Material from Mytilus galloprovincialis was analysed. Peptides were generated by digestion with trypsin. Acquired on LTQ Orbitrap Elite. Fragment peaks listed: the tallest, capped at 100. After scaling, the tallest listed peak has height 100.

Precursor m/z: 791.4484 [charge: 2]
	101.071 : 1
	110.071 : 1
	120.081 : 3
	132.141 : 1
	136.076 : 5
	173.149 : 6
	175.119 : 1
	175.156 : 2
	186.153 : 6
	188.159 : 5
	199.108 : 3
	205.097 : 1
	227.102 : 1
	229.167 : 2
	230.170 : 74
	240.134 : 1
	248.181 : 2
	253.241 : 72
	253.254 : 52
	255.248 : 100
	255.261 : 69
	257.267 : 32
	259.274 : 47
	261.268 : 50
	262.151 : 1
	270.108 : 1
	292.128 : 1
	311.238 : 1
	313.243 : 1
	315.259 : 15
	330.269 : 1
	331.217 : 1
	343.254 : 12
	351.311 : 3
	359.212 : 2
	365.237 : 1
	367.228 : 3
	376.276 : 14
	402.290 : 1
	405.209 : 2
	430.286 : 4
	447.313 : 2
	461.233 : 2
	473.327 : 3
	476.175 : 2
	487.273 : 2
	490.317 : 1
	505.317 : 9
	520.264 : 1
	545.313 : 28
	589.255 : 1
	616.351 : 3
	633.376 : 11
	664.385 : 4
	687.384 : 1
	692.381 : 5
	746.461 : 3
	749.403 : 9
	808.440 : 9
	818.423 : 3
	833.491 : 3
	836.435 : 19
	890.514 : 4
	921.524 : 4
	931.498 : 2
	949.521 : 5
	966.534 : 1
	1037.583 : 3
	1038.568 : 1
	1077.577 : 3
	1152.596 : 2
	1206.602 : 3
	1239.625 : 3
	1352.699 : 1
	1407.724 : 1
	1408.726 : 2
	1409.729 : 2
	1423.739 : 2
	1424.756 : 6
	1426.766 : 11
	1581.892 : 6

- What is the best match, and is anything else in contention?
  - (tmt)-LSDFGSIQEK(tmt) [firm, 99%]

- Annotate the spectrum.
  376.276 [y1+]; 505.317 [y2+]; 633.376 [y3+]; 746.461 [y4+]; 833.491 [y5+]; 890.514 [y6+]; 1037.583 [y7+]; 343.254 [b1+]; 430.286 [b2+]; 545.313 [b3+]; 692.381 [b4+]; 749.403 [b5+]; 836.435 [b6+]; 949.521 [b7+]; 1077.577 [b8+]; 616.351 [y3-NH3+]; 818.423 [b6-H2O+]; 315.259 [a1+]; 402.290 [a2+]; 664.385 [a4+]; 808.440 [a6+]; 921.524 [a7+]; 1581.892 [parent+]; 292.128 [internal-FGS]; 101.071 [imm Q]; 120.081 [imm F]; 230.170 [intact tag]